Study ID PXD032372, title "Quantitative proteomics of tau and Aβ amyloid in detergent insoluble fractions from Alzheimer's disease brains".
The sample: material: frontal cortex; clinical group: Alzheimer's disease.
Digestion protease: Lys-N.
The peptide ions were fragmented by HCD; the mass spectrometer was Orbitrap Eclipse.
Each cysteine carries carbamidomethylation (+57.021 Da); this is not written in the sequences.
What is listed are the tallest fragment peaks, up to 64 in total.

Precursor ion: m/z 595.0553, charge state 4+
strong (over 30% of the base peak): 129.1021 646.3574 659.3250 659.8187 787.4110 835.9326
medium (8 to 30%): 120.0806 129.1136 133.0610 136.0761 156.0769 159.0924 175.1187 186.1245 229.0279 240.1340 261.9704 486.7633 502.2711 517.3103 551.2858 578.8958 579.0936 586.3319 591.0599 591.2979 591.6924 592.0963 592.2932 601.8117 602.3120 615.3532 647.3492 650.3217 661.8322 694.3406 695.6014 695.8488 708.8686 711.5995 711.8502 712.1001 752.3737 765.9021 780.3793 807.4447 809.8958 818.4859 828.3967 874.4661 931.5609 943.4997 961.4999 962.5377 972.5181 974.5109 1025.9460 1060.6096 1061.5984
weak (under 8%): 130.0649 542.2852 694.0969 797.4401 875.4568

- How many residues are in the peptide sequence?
  A total of 21 residues.

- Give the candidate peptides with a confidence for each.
    KQLFEIDSVDTEGKGDIQQAR	0.99

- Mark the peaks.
    120.0806 b2-H2O^2
  129.1136 Imm-R
  175.1187 y1
  240.1340 b2-NH3
  486.7633 y9^2
  502.2711 y4
  517.3103 b4
  542.2852 y10-H2O^2
  551.2858 y10^2
  601.8117 y11^2
  602.3120 y11^2 isotope
  615.3532 y5
  646.3574 b5
  650.3217 y12-H2O^2
  659.3250 y12^2
  694.3406 b12-H2O^2
  708.8686 y13^2
  752.3737 y14^2
  787.4110 y7
  809.8958 y15^2
  874.4661 b7
  943.4997 b8-H2O
  961.4999 b8
  972.5181 y9

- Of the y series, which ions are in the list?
  y1, y4, y5, y7, y9, y10, y11, y12, y13, y14 and y15.

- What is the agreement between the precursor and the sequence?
  Since the calculated m/z is 595.0553, the error works out to 0.0 ppm.